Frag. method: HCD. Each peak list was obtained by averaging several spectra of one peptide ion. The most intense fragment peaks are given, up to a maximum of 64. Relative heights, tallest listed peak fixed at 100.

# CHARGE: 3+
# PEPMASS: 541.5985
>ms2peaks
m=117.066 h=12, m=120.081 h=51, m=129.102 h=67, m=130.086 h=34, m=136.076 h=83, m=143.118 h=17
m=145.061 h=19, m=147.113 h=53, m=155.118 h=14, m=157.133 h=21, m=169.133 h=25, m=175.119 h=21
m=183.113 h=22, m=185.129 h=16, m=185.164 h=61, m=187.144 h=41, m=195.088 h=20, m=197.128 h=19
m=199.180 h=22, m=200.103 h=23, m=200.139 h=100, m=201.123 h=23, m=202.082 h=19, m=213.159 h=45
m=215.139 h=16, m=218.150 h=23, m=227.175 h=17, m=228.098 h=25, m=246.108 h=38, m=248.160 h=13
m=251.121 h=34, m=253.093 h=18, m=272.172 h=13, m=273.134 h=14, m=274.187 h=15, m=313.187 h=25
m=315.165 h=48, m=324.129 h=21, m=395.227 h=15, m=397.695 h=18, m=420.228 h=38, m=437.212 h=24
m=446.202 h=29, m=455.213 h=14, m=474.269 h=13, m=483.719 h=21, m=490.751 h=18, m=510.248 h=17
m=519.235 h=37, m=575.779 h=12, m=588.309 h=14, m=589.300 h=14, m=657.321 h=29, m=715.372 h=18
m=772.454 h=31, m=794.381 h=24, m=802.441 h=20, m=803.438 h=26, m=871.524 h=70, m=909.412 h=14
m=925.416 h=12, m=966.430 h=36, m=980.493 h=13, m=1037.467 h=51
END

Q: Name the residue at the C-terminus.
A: That is lysine (K).

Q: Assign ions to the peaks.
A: 147.11 is y1, 248.16 is y2, 395.23 is y3, 510.25 is y4, 657.32 is y5, 794.38 is y6, 397.70 is y6^2, 909.41 is y7, 455.21 is y7^2, 1037.47 is y9, 519.24 is y9^2, 575.78 is y10^2, 145.06 is b2, 246.11 is b3, 129.10 is y1-18, 130.09 is y1-17, 446.20 is y7-18^2, 228.10 is b3-18, 117.07 is a2, 120.08 is immonium F

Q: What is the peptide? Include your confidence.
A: {"SGTLNIAGN(+0.98)HFDFTK": "99%"}

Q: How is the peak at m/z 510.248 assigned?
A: m/z 510.248 represents y4, namely the last 4 residues (DFTK), charge 1+.

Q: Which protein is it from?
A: Arginine transport ATP-binding protein ArtP (artP, P0AAF6), residues 56 to 70.

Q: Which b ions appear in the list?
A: b2 and b3.